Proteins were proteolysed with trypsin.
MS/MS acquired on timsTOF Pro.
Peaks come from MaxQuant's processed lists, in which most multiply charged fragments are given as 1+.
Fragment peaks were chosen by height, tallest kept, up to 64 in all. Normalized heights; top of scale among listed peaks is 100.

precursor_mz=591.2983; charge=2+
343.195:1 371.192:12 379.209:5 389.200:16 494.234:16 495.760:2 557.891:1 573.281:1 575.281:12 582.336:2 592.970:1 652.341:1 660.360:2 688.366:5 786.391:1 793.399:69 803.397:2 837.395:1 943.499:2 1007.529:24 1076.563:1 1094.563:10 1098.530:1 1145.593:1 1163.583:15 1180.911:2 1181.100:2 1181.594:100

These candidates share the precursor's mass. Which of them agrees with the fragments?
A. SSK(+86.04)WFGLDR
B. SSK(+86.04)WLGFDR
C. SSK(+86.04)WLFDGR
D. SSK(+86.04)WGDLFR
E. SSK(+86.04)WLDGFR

E. Series b and y, matched ions: 5 for A, 7 for B, 7 for C, 5 for D and 9 for E.

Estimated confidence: highly likely
Assigned peaks: 371.192 = b3-H2O | 379.209 = y3 | 389.200 = b3 | 494.234 = y4 | 495.760 = y7-NH3++ | 575.281 = b4 | 688.366 = b5 | 793.399 = y6 | 803.397 = b6 | 1007.529 = y7 | 1076.563 = y8-H2O | 1094.563 = y8 | 1181.594 = precursor